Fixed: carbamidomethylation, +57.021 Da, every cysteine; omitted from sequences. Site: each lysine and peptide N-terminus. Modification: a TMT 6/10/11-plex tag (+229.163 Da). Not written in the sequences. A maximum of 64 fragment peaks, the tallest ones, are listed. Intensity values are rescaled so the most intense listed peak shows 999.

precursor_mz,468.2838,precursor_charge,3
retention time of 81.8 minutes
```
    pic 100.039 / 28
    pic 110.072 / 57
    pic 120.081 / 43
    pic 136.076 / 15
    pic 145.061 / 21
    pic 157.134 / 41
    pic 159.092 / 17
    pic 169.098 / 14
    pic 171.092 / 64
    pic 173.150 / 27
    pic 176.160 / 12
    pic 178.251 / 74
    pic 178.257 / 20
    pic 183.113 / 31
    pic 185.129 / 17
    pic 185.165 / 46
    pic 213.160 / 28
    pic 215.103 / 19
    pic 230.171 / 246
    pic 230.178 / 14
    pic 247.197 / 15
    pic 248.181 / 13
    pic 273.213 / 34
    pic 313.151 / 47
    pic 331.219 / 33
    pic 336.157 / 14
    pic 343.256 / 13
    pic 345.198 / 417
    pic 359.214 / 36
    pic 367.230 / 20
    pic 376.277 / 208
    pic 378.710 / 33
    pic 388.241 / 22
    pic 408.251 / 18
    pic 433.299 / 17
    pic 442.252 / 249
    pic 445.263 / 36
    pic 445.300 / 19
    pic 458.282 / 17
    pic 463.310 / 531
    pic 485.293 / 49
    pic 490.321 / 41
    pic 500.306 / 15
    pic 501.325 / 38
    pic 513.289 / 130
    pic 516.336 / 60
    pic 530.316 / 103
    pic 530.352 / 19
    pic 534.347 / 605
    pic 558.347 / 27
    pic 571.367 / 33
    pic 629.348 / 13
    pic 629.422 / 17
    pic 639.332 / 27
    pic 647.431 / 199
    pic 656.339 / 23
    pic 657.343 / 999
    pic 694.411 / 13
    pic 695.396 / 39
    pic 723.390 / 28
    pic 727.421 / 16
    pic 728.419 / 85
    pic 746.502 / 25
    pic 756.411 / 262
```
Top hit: no reliable match
Neutral mass: 1401.830 Da

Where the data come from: Organism: Desulfitobacterium hafniense DCB-2. Sample details: strain: DCB-2; material: cells; extract: OFF-Gel peptide fraction; fraction: 04. Proteins were proteolysed with trypsin. These are HCD spectra acquired on Orbitrap Fusion Lumos.